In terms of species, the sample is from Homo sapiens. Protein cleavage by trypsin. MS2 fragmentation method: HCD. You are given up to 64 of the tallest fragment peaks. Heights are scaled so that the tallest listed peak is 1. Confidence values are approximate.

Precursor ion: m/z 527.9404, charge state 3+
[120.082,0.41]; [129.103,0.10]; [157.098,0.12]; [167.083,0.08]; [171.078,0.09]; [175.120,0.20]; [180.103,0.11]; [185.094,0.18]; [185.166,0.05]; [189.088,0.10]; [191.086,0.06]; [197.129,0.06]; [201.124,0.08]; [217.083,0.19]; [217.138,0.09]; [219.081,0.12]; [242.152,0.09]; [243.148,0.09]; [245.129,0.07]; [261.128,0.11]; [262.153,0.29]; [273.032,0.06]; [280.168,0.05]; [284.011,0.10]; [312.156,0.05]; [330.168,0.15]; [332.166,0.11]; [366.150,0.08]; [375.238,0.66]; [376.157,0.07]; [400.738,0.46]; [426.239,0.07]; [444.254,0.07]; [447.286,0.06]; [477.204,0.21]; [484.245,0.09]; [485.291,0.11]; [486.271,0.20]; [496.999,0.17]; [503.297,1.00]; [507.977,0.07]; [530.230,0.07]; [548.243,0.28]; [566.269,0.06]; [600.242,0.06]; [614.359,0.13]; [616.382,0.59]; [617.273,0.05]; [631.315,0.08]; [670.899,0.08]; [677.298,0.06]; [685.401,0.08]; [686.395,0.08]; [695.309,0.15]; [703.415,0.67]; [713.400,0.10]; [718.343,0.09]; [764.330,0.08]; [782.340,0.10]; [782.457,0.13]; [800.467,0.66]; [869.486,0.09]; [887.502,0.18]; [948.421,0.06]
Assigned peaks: y1 +R at 175.120; y2 +S at 262.153; y3 +L at 375.238; y4 +Q at 503.297; y5 +L at 616.382; y6 +S at 703.415; y7 +P at 800.467; y7²⁺ at 400.738; y8 +S at 887.502; y8²⁺ at 444.254; b2 +TD at 217.083; b3 +L at 330.168; b4 +M(+15.99) at 477.204; b5 +A at 548.243; b6 +F at 695.309; b7 +S at 782.340; y2-NH3 at 245.129; y4-H2O at 485.291; y4-NH3 at 486.271; y4-H2O²⁺ at 243.148; y6-H2O at 685.401; y6-NH3 at 686.395; y7-H2O at 782.457; y8-H2O at 869.486; b3-H2O at 312.156; b5-CH4SO at 484.245; b5-H2O at 530.230; b6-CH4SO at 631.315; b6-H2O at 677.298; b7-CH4SO at 718.343; b7-H2O at 764.330; b9-H2O at 948.421; a2 at 189.088; int SP-CO at 157.098; int SP-H2O at 167.083; int SP at 185.094; int M(+15.99)A-CO at 191.086; int SL at 201.124; int M(+15.99)A at 219.081; int LQ at 242.152; int LM(+15.99) at 261.128; int LM(+15.99)A at 332.166; int M(+15.99)AF at 366.150; int DLM(+15.99) at 376.157; int PSLQ at 426.239; immonium F at 120.082
Call: TDLM(+15.99)AFSPSLQLSR, probability 0.99
Precursor error: +7.9 ppm
Protein: Protocadherin alpha-12 (PCDHA12, Q9UN75)
Location: 767-780
Species: Homo sapiens
Neutral mass: 1580.799 Da
Residues whose order the peaks leave open: T1-D2